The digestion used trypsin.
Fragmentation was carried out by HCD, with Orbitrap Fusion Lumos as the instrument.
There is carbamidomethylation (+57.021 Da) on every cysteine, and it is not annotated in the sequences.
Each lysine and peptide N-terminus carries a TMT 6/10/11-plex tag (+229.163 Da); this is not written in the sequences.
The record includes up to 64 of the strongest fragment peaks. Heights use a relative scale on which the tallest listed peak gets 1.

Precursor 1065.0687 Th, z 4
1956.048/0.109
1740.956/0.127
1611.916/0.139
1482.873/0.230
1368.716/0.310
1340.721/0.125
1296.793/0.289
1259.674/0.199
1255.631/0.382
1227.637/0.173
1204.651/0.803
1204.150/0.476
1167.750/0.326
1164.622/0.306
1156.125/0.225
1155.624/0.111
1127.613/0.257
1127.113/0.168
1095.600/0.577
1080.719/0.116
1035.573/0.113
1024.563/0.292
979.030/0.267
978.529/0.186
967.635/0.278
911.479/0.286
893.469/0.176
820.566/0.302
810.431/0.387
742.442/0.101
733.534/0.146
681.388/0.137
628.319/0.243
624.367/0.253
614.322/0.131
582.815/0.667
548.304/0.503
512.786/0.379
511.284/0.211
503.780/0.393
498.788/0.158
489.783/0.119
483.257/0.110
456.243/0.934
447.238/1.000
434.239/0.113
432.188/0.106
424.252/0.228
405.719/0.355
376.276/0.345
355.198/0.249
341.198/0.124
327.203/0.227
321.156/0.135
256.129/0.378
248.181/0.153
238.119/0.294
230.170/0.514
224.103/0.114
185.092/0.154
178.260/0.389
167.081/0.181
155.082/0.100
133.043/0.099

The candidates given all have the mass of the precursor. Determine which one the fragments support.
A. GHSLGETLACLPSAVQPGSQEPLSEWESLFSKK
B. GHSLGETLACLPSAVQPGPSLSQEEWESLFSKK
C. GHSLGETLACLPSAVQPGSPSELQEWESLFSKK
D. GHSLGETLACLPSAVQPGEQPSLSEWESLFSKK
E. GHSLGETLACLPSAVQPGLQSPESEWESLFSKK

Best fit: B
In terms of matched b and y ions, the counts are 28 for A, 31 for B, 28 for C, 28 for D and 28 for E.

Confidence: confident
Marked peaks: 447.238 = b7-H2O 2+ | 456.243 = b7 2+ | 1204.651 = y17 2+ 13C | 1095.600 = b9 | 230.170 = whole tag | 548.304 = b9 2+ | 1204.150 = y17 2+ | 503.780 = b8-H2O 2+ | 810.431 = b6 | 1255.631 = b10 | 512.786 = b8 2+ | 256.129 = internal PSA | 405.719 = b6 2+ | 376.276 = y1 | 1167.750 = y6 | 1368.716 = b11 | 820.566 = y3 | 238.119 = internal PSA-H2O | 1024.563 = b8 | 1296.793 = y7 | 911.479 = b7 | 967.635 = y4 | 979.030 = y12 2+ 13C | 1127.613 = y15 2+ 13C | 624.367 = b4 | 355.198 = internal PSAV | 628.319 = b10 2+ | 1482.873 = y8 | 424.252 = b2 | 1156.125 = y16 2+ 13C | 511.284 = b3 | 1259.674 = y18-NH3 2+ | 978.529 = y12 2+ | 167.081 = internal PS-H2O | 893.469 = b7-H2O | 1227.637 = a10 | 1127.113 = y15 2+ | 185.092 = internal PS | 733.534 = y2 | 1611.916 = y9 | 681.388 = b5 | 1740.956 = y10 | 1340.721 = a11 | 341.198 = b5 2+ | 1080.719 = y5 | 1155.624 = y16 2+ | 483.257 = internal PSAVQ | 1956.048 = y12 | 155.082 = internal PG | 133.043 = imm(C(cam))